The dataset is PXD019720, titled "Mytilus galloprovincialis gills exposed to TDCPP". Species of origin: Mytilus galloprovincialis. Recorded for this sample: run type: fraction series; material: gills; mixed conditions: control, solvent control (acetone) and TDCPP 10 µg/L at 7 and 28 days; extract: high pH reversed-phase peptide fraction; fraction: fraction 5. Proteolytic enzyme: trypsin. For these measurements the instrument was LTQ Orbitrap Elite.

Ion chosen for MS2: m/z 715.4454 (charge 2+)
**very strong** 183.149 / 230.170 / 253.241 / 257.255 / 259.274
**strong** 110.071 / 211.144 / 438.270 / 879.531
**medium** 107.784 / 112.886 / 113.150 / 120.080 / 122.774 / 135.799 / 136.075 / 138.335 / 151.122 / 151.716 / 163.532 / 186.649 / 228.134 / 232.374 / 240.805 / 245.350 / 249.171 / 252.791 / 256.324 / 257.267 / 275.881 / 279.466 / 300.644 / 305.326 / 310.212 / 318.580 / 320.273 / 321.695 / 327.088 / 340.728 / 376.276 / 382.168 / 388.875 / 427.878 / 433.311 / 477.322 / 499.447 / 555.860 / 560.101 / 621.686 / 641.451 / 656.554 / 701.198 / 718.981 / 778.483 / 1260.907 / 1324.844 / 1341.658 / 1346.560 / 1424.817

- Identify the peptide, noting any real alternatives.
  1) PIVQITTSLTK(tmt) [near certain]

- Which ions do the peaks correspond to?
  a2	183.149
b2	211.144
intact tag	230.170
b3	310.212
y1	376.276
b4	438.270
y2	477.322
y5	778.483
y6	879.531

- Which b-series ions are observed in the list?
  b2, b3 and b4.

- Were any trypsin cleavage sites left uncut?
  Missed sites: 0.

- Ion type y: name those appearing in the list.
  y1, y2, y5 and y6.

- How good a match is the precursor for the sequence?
  Calc. m/z 715.4450, error +0.5 ppm.